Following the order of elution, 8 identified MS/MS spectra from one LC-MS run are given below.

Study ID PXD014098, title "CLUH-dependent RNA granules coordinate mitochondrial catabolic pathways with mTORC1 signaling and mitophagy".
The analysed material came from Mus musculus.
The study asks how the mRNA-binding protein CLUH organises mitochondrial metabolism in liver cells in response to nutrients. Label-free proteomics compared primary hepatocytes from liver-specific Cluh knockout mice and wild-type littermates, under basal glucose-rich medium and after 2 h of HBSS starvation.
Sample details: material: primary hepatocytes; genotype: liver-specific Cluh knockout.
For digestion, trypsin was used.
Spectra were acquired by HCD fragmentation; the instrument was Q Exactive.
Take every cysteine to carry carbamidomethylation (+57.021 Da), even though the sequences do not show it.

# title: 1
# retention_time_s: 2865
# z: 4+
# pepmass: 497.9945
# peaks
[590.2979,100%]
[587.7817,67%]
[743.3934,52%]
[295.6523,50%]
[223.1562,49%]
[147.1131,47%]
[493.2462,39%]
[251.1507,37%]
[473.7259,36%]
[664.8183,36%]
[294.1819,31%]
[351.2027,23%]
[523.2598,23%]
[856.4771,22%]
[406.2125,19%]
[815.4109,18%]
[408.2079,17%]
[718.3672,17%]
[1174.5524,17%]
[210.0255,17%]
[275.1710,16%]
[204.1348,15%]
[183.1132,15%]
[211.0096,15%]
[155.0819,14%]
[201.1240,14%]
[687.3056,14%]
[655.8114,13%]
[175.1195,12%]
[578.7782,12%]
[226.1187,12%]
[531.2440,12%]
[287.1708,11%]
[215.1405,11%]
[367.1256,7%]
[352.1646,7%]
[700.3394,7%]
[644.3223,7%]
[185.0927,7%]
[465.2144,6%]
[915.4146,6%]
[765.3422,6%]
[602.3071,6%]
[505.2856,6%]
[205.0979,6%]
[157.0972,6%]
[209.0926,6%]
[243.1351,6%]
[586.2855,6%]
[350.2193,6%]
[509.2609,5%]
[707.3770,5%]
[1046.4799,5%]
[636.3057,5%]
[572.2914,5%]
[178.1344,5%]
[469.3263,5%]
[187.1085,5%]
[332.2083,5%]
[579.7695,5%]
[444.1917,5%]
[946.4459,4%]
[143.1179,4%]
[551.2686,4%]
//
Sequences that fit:
1. KMTARDQDVEPGAPSMGAK (confidence 99%)
Fragment assignments:
m/z 147.11: y1
m/z 275.17: y3
m/z 406.21: y4
m/z 493.25: y5
m/z 590.30: y6
m/z 295.65: y6^2
m/z 815.41: y9
m/z 408.21: y9^2
m/z 946.45: b8
m/z 473.73: b8^2
m/z 523.26: b9^2
m/z 1174.55: b10
m/z 587.78: b10^2
m/z 636.31: b11^2
m/z 664.82: b12^2
m/z 700.34: b13^2
m/z 201.12: y2-NH3
m/z 572.29: y6-H2O
m/z 465.21: b8-NH3^2
m/z 578.78: b10-H2O^2
m/z 655.81: b12-H2O^2
m/z 155.08: internal PG
m/z 157.10: internal PS-CO
m/z 185.09: internal PS
m/z 226.12: internal PGA
m/z 444.19: internal PSMGA

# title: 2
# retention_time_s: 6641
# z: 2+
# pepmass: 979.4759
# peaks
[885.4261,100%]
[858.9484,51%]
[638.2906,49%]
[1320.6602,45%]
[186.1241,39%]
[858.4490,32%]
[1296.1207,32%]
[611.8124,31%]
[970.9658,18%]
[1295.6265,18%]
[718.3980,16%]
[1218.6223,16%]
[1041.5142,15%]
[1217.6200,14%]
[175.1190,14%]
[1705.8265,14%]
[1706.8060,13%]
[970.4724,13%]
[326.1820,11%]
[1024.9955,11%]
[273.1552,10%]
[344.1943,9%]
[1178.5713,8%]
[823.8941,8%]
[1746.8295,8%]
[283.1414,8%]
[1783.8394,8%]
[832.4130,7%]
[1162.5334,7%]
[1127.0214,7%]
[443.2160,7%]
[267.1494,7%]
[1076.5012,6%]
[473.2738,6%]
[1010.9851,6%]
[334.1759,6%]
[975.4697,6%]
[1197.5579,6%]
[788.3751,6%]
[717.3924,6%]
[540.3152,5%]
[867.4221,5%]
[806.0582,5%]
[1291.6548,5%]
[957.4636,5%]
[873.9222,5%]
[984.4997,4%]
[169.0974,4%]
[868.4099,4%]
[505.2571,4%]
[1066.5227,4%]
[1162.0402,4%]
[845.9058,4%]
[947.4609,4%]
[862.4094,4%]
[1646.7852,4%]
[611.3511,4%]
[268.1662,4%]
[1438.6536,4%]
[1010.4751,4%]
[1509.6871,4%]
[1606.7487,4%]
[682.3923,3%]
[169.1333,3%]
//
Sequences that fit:
1. FFPASADRTVIDYNGER (confidence 90%)
Fragment assignments:
m/z 175.12: y1
m/z 638.29: y5
m/z 1066.52: y9
m/z 611.81: y10^2
m/z 832.41: y15^2
m/z 1320.66: b12
m/z 1783.84: b16
m/z 947.46: y8-H2O
m/z 1646.79: y15-NH3
m/z 823.89: y15-NH3^2
m/z 975.47: b9-H2O
m/z 267.15: a2
m/z 970.47: prec-H2O^2
m/z 970.97: prec-NH3^2
Probably co-isolated: ASGKPVAATMCIGPEGDLHGVPPGECAVR, charge 3, m/z 978.47; its peaks: b4 344.19, y4 505.26, b6 540.32, b7 611.35, b8 682.39, y7 788.38, y8 885.43, y9 984.50, y10 1041.51, y11 1178.57, y12 1291.65, y17 1746.83

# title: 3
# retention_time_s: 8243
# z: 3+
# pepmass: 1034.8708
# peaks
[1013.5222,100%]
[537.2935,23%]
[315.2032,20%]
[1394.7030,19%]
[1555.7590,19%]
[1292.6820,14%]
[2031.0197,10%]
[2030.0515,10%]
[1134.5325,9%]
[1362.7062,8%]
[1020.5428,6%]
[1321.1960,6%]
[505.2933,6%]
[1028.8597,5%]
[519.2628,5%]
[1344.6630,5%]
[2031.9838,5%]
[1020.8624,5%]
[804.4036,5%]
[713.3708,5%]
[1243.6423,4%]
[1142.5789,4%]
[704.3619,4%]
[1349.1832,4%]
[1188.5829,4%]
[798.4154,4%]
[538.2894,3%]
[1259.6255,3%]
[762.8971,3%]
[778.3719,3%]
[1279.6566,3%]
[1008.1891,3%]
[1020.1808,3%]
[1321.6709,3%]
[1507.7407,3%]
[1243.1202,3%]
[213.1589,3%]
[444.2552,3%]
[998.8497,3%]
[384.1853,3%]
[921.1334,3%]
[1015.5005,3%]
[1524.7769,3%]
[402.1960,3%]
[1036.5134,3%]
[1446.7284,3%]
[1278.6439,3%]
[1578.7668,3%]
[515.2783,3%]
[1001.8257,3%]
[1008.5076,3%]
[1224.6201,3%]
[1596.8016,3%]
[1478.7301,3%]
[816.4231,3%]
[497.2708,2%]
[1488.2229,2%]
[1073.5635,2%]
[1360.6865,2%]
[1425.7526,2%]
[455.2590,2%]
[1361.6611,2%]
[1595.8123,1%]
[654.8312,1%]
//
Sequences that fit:
1. VLENAEGARTTPSVVAFTADGERLVGM[Oxidation]PAK (confidence 99%)
Fragment assignments:
m/z 315.20: y3
m/z 519.26: y5
m/z 444.26: y8^2
m/z 1073.56: y10
m/z 537.29: y10^2
m/z 1188.58: y11
m/z 1259.63: y12
m/z 1360.69: y13
m/z 1507.74: y14
m/z 1578.77: y15
m/z 921.13: y27^3
m/z 213.16: b2
m/z 1142.58: b11
m/z 1425.75: b14
m/z 713.37: b14^2
m/z 1524.78: b15
m/z 762.90: b15^2
m/z 1595.81: b16
m/z 798.42: b16^2
m/z 2030.05: b20
m/z 1015.50: b20^2
m/z 1243.12: b24^2
m/z 1292.68: b25^2
m/z 1321.20: b26^2
m/z 1394.70: b27^2
m/z 1478.73: b29^2
m/z 455.26: y5-CH4SO
m/z 1279.66: y25-H2O^2
m/z 654.83: b13-H2O^2
m/z 704.36: b14-H2O^2
m/z 1013.52: prec-CH4SO^3
m/z 1028.86: prec-H2O^3

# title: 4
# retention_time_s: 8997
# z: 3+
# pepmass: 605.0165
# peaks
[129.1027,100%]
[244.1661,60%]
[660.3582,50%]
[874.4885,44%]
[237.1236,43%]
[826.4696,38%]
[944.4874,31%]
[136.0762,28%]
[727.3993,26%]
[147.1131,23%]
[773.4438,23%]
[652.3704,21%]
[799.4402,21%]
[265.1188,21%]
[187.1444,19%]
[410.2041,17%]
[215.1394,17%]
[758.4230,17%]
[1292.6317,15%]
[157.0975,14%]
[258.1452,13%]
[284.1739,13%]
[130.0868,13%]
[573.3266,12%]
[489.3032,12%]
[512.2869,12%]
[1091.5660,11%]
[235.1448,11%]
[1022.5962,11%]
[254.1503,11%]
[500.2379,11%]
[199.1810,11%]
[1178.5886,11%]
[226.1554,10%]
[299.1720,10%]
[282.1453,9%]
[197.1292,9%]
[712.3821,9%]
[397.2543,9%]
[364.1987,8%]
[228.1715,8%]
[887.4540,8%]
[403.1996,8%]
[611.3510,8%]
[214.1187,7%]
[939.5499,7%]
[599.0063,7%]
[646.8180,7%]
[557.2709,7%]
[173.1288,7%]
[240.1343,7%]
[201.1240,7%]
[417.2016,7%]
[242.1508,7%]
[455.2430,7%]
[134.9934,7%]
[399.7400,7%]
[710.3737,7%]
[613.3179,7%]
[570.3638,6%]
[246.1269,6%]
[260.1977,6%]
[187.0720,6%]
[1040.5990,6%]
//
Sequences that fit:
1. VKLEEQVLTISSEIPK (confidence 99%)
Fragment assignments:
m/z 147.11: y1
m/z 244.17: y2
m/z 573.33: y5
m/z 660.36: y6
m/z 773.44: y7
m/z 874.49: y8
m/z 228.17: b2
m/z 727.40: b6
m/z 364.20: b6^2
m/z 826.47: b7
m/z 939.55: b8
m/z 1040.60: b9
m/z 129.10: y1-H2O
m/z 130.09: y1-NH3
m/z 226.16: y2-H2O
m/z 710.37: b6-NH3
m/z 1022.60: b9-H2O
m/z 512.29: b9-NH3^2
m/z 599.01: prec-H2O^3
m/z 417.20: internal ISSE
m/z 500.24: internal LEEQ
Probably co-isolated: GVTYVNSFGEFVDLHK, charge 3, m/z 604.64; its peaks: b2 157.10, b3 258.15, y2 284.17, y3 397.25, y5 611.35, y6 758.42, y8 944.49, y10 1178.59, y11 1292.63

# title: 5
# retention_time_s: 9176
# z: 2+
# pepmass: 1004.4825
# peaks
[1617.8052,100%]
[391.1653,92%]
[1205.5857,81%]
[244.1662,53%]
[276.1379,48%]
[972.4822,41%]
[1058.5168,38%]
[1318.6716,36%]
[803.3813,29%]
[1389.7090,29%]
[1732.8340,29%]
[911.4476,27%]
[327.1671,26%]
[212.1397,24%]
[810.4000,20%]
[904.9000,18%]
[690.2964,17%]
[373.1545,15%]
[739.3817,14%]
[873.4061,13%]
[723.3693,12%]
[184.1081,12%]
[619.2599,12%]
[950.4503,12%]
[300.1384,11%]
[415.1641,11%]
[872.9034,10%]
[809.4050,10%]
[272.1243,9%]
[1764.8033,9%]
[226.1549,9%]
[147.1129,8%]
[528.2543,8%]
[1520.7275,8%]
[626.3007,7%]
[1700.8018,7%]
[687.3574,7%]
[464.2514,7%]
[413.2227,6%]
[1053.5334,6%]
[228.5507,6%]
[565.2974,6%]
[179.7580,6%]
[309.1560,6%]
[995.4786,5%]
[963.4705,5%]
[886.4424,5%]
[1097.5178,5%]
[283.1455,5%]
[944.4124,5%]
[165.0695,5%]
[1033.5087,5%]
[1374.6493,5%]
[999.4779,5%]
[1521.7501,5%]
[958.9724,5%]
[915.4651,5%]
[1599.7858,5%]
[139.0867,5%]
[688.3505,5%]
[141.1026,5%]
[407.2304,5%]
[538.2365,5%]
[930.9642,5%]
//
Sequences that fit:
1. M[Oxidation]KDPMAIFFTSGTTGYPK (confidence 99%)
Fragment assignments:
m/z 147.11: y1
m/z 244.17: y2
m/z 407.23: y3
m/z 464.25: y4
m/z 565.30: y5
m/z 723.37: y7
m/z 810.40: y8
m/z 911.45: y9
m/z 1058.52: y10
m/z 1205.59: y11
m/z 1318.67: y12
m/z 1389.71: y13
m/z 1617.81: y15
m/z 809.41: y15^2
m/z 1732.83: y16
m/z 930.96: y17^2
m/z 276.14: b2
m/z 391.17: b3
m/z 619.26: b5
m/z 690.30: b6
m/z 803.38: b7
m/z 950.45: b8
m/z 1097.52: b9
m/z 1764.80: b16
m/z 226.15: y2-H2O
m/z 1599.79: y15-H2O
m/z 212.14: b2-CH4SO
m/z 327.17: b3-CH4SO
m/z 373.15: b3-H2O
m/z 626.30: b6-CH4SO
m/z 739.38: b7-CH4SO
m/z 1700.80: b16-CH4SO
m/z 972.48: prec-CH4SO^2
m/z 995.48: prec-H2O^2
m/z 300.14: internal PMA
m/z 413.22: internal PMAI
m/z 415.16: internal DPMA

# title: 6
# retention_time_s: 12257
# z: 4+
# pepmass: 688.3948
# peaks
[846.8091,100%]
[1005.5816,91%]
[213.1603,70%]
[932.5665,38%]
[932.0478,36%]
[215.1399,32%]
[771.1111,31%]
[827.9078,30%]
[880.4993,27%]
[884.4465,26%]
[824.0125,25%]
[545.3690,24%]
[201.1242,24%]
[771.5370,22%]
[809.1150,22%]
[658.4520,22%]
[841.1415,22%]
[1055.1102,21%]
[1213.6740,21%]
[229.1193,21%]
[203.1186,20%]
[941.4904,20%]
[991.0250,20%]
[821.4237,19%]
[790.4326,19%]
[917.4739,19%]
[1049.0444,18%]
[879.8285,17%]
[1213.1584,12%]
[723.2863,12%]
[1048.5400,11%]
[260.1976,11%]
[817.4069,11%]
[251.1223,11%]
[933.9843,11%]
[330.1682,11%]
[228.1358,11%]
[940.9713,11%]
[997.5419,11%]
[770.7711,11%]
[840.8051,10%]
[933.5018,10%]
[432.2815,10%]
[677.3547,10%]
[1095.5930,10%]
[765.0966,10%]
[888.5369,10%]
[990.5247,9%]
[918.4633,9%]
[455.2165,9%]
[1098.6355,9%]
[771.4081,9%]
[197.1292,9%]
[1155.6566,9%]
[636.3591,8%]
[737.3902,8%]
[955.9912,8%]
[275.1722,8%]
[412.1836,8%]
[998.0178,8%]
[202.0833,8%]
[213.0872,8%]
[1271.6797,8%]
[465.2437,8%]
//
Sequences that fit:
1. IVLDNSVFSEHRNLQNLLILTAIK (confidence 99%)
Fragment assignments:
m/z 260.20: y2
m/z 432.28: y4
m/z 545.37: y5
m/z 658.45: y6
m/z 771.54: y7
m/z 824.01: y14^2
m/z 888.54: y15^2
m/z 932.05: y16^2
m/z 1005.58: y17^2
m/z 1055.11: y18^2
m/z 1098.64: y19^2
m/z 1155.66: y20^2
m/z 770.77: y20^3
m/z 1213.16: y21^2
m/z 809.12: y21^3
m/z 846.81: y22^3
m/z 879.83: y23^3
m/z 213.16: b2
m/z 933.98: b16^2
m/z 990.52: b17^2
m/z 197.13: internal LT-H2O
m/z 201.12: internal LD-CO
m/z 202.08: internal NS
m/z 215.14: internal LT
m/z 228.14: internal NL
m/z 229.12: internal LD
m/z 991.03: b17^2 iso1

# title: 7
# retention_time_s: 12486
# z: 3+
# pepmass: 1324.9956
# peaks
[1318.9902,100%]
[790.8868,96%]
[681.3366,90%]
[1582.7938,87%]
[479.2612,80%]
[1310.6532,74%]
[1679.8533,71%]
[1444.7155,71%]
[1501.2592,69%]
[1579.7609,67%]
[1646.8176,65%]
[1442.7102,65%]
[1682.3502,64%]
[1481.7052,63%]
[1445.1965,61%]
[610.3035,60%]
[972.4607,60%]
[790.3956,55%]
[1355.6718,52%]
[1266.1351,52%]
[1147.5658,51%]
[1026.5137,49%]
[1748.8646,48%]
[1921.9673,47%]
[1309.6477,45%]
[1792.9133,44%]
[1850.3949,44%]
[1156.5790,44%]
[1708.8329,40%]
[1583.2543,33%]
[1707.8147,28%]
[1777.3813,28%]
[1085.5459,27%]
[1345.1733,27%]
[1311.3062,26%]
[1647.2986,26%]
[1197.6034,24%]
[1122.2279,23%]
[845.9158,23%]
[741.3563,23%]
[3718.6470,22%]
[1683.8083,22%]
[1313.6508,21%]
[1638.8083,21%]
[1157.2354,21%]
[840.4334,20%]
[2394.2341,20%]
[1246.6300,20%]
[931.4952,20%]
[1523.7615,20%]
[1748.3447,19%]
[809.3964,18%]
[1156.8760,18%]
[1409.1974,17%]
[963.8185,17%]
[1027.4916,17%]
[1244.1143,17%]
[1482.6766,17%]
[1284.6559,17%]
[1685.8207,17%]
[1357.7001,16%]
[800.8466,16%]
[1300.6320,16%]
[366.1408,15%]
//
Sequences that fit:
1. TVLQFARDQGYSDVVLETGSVQHSAQALYQAMGFQK (confidence 99%)
Fragment assignments:
m/z 479.26: y4
m/z 610.30: y5
m/z 681.34: y6
m/z 809.40: y7
m/z 972.46: y8
m/z 1085.55: y9
m/z 1156.58: y10
m/z 1284.66: y11
m/z 1355.67: y12
m/z 1442.71: y13
m/z 1579.76: y14
m/z 790.40: y14^2
m/z 1707.81: y15
m/z 1026.51: y19^2
m/z 1147.57: y21^2
m/z 1246.63: y23^2
m/z 931.50: b8
m/z 1481.71: b13
m/z 741.36: b13^2
m/z 790.89: b14^2
m/z 1679.85: b15
m/z 840.43: b15^2
m/z 1792.91: b16
m/z 1921.97: b17
m/z 2394.23: b22
m/z 1197.60: b22^2
m/z 1266.14: b23^2
m/z 1309.65: b24^2
m/z 1345.17: b25^2
m/z 1409.20: b26^2
m/z 1444.72: b27^2
m/z 1501.26: b28^2
m/z 1582.79: b29^2
m/z 1646.82: b30^2
m/z 1682.35: b31^2
m/z 845.92: y15-NH3^2
m/z 1683.81: y31-H2O^2
m/z 1300.63: b24-H2O^2
m/z 1318.99: prec-H2O^3

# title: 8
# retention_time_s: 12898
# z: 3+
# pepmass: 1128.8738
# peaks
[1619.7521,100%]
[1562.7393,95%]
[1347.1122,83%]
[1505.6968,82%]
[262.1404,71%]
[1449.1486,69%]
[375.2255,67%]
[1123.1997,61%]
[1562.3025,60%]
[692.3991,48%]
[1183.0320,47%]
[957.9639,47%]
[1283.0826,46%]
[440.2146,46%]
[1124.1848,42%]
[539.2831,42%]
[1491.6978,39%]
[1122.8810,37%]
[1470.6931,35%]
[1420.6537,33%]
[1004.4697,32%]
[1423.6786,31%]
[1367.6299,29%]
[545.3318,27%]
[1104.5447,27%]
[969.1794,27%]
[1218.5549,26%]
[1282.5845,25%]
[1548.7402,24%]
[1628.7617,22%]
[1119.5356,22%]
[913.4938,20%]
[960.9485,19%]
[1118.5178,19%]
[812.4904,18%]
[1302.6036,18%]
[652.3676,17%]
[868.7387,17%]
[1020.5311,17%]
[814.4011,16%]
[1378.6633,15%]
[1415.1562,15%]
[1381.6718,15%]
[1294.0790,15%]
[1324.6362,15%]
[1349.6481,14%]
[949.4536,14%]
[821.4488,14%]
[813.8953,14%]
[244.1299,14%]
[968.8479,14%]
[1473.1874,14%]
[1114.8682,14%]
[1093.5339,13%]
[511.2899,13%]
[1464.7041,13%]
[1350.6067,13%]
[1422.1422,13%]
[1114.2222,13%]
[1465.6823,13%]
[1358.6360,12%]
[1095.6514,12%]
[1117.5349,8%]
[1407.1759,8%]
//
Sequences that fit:
1. [Gln->pyro-Glu]-QSLQVIESAMERDRYMSPMEAQEFGILDK (confidence 99%)
Fragment assignments:
m/z 262.14: y2
m/z 375.23: y3
m/z 545.33: y5
m/z 692.40: y6
m/z 821.45: y7
m/z 1020.53: y9
m/z 1464.70: y13
m/z 957.96: y16^2
m/z 1093.53: y18^2
m/z 1302.60: y22^2
m/z 1423.68: y24^2
m/z 1473.19: y25^2
m/z 440.21: b4
m/z 539.28: b5
m/z 652.37: b6
m/z 1470.69: b13
m/z 813.90: b14^2
m/z 960.95: b16^2
m/z 1004.47: b17^2
m/z 1118.52: b19^2
m/z 1183.03: b20^2
m/z 1218.55: b21^2
m/z 1282.58: b22^2
m/z 1347.11: b23^2
m/z 1420.65: b24^2
m/z 1449.15: b25^2
m/z 1505.70: b26^2
m/z 1619.75: b28^2
m/z 244.13: y2-H2O
m/z 949.45: y16-NH3^2
m/z 1294.08: y22-NH3^2
m/z 1415.16: y24-NH3^2
m/z 1628.76: y28-NH3^2
m/z 511.29: a5
m/z 1122.88: prec-H2O^3
m/z 1123.20: prec-NH3^3
m/z 814.40: b14^2 iso1
m/z 1283.08: b22^2 iso1